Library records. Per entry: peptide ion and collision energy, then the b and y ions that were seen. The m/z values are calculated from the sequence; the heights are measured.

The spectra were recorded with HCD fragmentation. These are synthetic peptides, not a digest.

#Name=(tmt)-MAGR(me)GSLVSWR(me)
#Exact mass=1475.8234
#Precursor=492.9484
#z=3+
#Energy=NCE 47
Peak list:
189.135 <100.0> (y1)
330.197 <5.0> (b4^2)
361.211 <33.0> (b1)
375.214 <7.0> (y2)
402.223 <12.0> (b6^2)
432.248 <24.0> (b2)
458.765 <12.0> (b7^2)
462.246 <27.0> (y3)
489.269 <22.0> (b3)
508.300 <8.0> (b8^2)
551.816 <4.0> (b9^2)
558.817 <3.0> (y10^2)
561.314 <23.0> (y4)
659.386 <3.0> (b4)
674.398 <10.0> (y5)
761.430 <8.0> (y6)
818.452 <18.0> (y7)
916.524 <4.0> (b7)

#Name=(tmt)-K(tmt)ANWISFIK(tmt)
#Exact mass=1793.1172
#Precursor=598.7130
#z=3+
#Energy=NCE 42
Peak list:
294.218 <10.0> (b1^2)
329.736 <12.0> (b2^2)
376.276 <59.0> (y1)
386.758 <100.0> (b3^2)
479.797 <57.0> (b4^2)
489.360 <31.0> (y2)
536.339 <23.0> (b5^2)
579.855 <26.0> (b6^2)
587.428 <6.0> (b1)
636.428 <14.0> (y3)
653.390 <5.0> (b7^2)
658.465 <3.0> (b2)
709.932 <1.0> (b8^2)
723.460 <46.0> (y4)
772.508 <13.0> (b3)
836.544 <10.0> (y5)
958.587 <5.0> (b4)
1022.624 <2.0> (y6)
1071.672 <3.0> (b5)
1136.667 <1.0> (y7)
1158.703 <2.0> (b6)
1207.704 <2.0> (y8)

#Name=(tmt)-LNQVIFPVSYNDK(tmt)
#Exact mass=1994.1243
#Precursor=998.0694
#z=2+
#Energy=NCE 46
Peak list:
343.254 <39.0> (b1)
376.276 <43.0> (y1)
457.297 <60.0> (b2)
491.303 <7.0> (y2)
585.356 <100.0> (b3)
605.346 <9.0> (y3)
684.424 <43.0> (b4)
768.409 <4.0> (y4)
797.508 <15.0> (b5)
855.441 <6.0> (y5)
944.577 <2.0> (b6)
1051.562 <3.0> (y7)
1198.631 <1.0> (y8)

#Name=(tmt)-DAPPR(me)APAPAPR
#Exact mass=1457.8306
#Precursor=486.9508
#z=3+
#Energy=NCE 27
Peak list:
175.119 <17.0> (y1)
272.172 <3.0> (y2)
304.679 <20.0> (y6^2)
340.198 <6.0> (y7^2)
345.197 <45.0> (b1)
390.732 <36.0> (b5^2)
416.234 <20.0> (b2)
426.250 <24.0> (b6^2)
440.262 <22.0> (y4)
510.295 <22.0> (b8^2)
511.299 <9.0> (y5)
513.287 <5.0> (b3)
522.309 <14.0> (y10^2)
557.828 <100.0> (y11^2)
558.822 <27.0> (b9^2)
594.340 <92.0> (b10^2)
608.352 <42.0> (y6)
642.867 <15.0> (b11^2)
679.389 <22.0> (y7)

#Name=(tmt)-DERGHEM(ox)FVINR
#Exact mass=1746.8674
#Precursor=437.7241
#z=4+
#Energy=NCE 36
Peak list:
175.119 <33.0> (y1)
275.479 <5.0> (b5^3)
289.162 <24.0> (y2)
315.674 <5.0> (b3^2)
318.493 <15.0> (b6^3)
344.185 <7.0> (b4^2)
345.197 <65.0> (b1)
367.505 <18.0> (b7^3)
398.213 <2.0> (y6^2)
402.246 <100.0> (y3)
412.714 <77.0> (b5^2)
462.734 <1.0> (y7^2)
468.566 <1.0> (y11^3)
474.240 <3.0> (b2)
477.236 <85.0> (b6^2)
501.314 <41.0> (y4)
550.753 <38.0> (b7^2)
624.287 <7.0> (b8^2)
630.341 <1.0> (b3)
648.383 <26.0> (y5)
687.362 <3.0> (b4)

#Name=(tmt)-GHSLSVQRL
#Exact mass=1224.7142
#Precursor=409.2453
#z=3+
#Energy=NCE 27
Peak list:
212.629 <25.0> (b2^2)
256.145 <46.0> (b3^2)
258.169 <2.0> (y4^2)
287.192 <4.0> (b1)
288.203 <2.0> (y2)
301.685 <1.0> (y5^2)
312.687 <11.0> (b4^2)
356.203 <11.0> (b5^2)
358.227 <1.0> (y6^2)
405.737 <1.0> (b6^2)
416.262 <22.0> (y3)
424.251 <39.0> (b2)
470.272 <1.0> (y8^2)
511.283 <30.0> (b3)
515.330 <21.0> (y4)
602.362 <100.0> (y5)
624.367 <2.0> (b4)
711.399 <2.0> (b5)
715.446 <13.0> (y6)
802.478 <5.0> (y7)

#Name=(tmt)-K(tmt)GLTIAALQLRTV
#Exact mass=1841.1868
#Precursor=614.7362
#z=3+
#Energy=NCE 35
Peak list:
219.134 <10.5> (y2)
294.218 <8.8> (b1^2)
322.728 <14.0> (b2^2)
375.235 <5.3> (y3)
379.270 <47.4> (b3^2)
429.794 <80.7> (b4^2)
486.336 <49.1> (b5^2)
488.319 <10.5> (y4)
521.855 <66.7> (b6^2)
557.373 <100.0> (b7^2)
613.915 <57.9> (b8^2)
616.378 <21.1> (y5)
644.450 <1.8> (b2)
677.945 <42.1> (b9^2)
729.462 <19.3> (y6)
734.487 <8.8> (b10^2)
757.534 <1.8> (b3)
800.499 <29.8> (y7)
858.581 <7.0> (b4)
871.536 <40.4> (y8)
984.620 <15.8> (y9)
1042.703 <1.8> (b6)
1085.668 <17.5> (y10)
1113.740 <3.5> (b7)
1198.752 <3.5> (y11)
1255.773 <7.0> (y12)

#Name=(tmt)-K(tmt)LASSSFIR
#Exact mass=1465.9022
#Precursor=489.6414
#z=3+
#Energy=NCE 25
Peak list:
175.119 <64.0> (y1)
294.218 <24.0> (b1^2)
350.760 <17.0> (b2^2)
386.278 <31.0> (b3^2)
429.794 <10.0> (b4^2)
473.310 <11.0> (b5^2)
516.826 <38.0> (b6^2)
590.361 <100.0> (b7^2)
609.336 <6.0> (y5)
646.903 <81.0> (b8^2)
696.367 <20.0> (y6)
767.405 <20.0> (y7)

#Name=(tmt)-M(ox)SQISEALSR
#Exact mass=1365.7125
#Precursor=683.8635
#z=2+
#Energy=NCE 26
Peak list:
175.119 <83.0> (y1)
262.151 <8.0> (y2)
375.235 <7.0> (y3)
377.206 <36.0> (b1)
446.272 <100.0> (y4)
464.238 <8.0> (b2)
575.315 <6.0> (y5)
592.296 <11.0> (b3)
662.347 <42.0> (y6)
705.380 <33.0> (b4)
775.431 <18.0> (y7)
792.412 <7.0> (b5)
903.489 <27.0> (y8)
921.455 <58.0> (b6)
990.521 <54.0> (y9)
992.492 <36.0> (b7)
1105.576 <28.0> (b8)
1192.608 <26.0> (b9)

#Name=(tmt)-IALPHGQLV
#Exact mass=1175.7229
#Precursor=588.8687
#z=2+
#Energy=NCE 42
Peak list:
118.086 <1.0> (y1)
231.170 <4.0> (y2)
343.254 <9.0> (b1)
381.247 <25.0> (b5^2)
409.758 <22.0> (b6^2)
414.291 <40.0> (b2)
473.787 <9.0> (b7^2)
527.375 <100.0> (b3)
553.309 <1.0> (y5)
624.428 <7.0> (b4)
761.487 <2.0> (b5)
818.509 <1.0> (b6)

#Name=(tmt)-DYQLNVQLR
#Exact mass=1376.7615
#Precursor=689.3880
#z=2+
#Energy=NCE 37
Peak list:
175.119 <73.0> (y1)
288.203 <12.0> (y2)
345.197 <67.0> (b1)
416.262 <10.0> (y3)
508.260 <25.0> (b2)
515.330 <10.0> (y4)
629.373 <16.0> (y5)
636.319 <83.0> (b3)
742.457 <21.0> (y6)
749.403 <49.0> (b4)
863.446 <100.0> (b5)
870.516 <21.0> (y7)
962.514 <40.0> (b6)
1033.579 <99.0> (y8)
1090.573 <29.0> (b7)

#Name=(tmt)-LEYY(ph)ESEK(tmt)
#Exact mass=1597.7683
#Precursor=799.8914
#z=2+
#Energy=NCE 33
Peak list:
343.254 <100.0> (b1)
376.276 <88.0> (y1)
472.297 <100.0> (b2)
505.318 <17.0> (y2)
592.350 <42.0> (y3)
635.360 <31.0> (b3)
721.393 <18.0> (y4)
878.390 <16.0> (b4)
964.423 <15.0> (y5)
1007.432 <18.0> (b5)
1094.464 <5.0> (b6)
1127.486 <29.0> (y6)
1223.507 <16.0> (b7)
1256.529 <3.0> (y7)

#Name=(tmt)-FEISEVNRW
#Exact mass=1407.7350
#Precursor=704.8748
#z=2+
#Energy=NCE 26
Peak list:
205.097 <9.0> (y1)
377.239 <20.0> (b1)
475.241 <6.0> (y3)
506.281 <34.0> (b2)
574.310 <34.0> (y4)
602.830 <100.0> (b8^2)
619.365 <21.0> (b3)
706.397 <17.0> (b4)
790.384 <24.0> (y6)
835.440 <61.0> (b5)
903.468 <40.0> (y7)
934.508 <33.0> (b6)
1032.511 <44.0> (y8)
1048.551 <23.0> (b7)

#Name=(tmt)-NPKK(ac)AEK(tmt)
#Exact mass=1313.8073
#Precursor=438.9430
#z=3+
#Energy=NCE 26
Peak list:
285.184 <9.0> (b3^2)
344.213 <3.0> (b1)
370.237 <57.0> (b4^2)
373.734 <14.0> (y4^2)
376.276 <41.0> (y1)
405.755 <39.0> (b5^2)
470.277 <12.0> (b6^2)
505.318 <100.0> (y2)
569.361 <26.0> (b3)
576.355 <98.0> (y3)
746.461 <33.0> (y4)